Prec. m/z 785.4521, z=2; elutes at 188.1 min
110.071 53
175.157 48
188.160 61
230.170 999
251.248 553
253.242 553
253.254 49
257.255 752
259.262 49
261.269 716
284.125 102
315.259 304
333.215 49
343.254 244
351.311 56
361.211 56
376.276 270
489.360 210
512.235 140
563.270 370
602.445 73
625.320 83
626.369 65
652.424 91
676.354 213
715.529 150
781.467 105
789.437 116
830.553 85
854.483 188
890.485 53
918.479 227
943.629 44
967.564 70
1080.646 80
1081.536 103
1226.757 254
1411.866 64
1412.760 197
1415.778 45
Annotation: y1 +K(tmt) = 376.276; y2 +L = 489.360; y3 +Y = 652.424; y4 +E = 781.467; b1 +(tmt)-M = 361.211; b3 +SD = 563.270; b4 +L = 676.354; b5 +I = 789.437; b6 +E = 918.479; b7 +Y = 1081.536; a1 = 333.215; a6 = 890.485; intact tag = 230.170
First choice: (tmt)-MSDLIEYLK(tmt)
ID confidence: firm, 99%
Not ruled out: none in contention
Modified residues: a TMT 6/10/11-plex tag on the N-terminus and a TMT 6/10/11-plex tag on K9
Chemical formula: C66[13C]8H122N12[15N]2O20S
Theoretical neutral mass: 1568.8890 Da
Mass error: +0.4 ppm
Explained intensity: 36%
Bond coverage: 7 of 8
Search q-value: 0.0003
Protein match: Profilin (MGAL_10B057061, A0A8B6CHE6)
Protein's organism: Mytilus galloprovincialis
Observed mass: 1568.890 Da
Probable co-eluting peptide: (tmt)-LPGEIDLILK(tmt) (2+, m/z 785.00): y3 = 602.445; b4 = 626.369; y4 = 715.529; y5 = 830.553; b6 = 854.483; b7 = 967.564; b8 = 1080.646; y9 = 1226.757

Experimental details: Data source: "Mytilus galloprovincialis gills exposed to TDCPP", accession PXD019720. The biological source of the sample is Mytilus galloprovincialis. Sample details: run type: fraction series; material: gills; mixed conditions: control, solvent control (acetone) and TDCPP 10 µg/L at 7 and 28 days; extract: high pH reversed-phase peptide fraction; fraction: fraction 6. The digest was prepared with trypsin. Instrument for these spectra: LTQ Orbitrap Elite.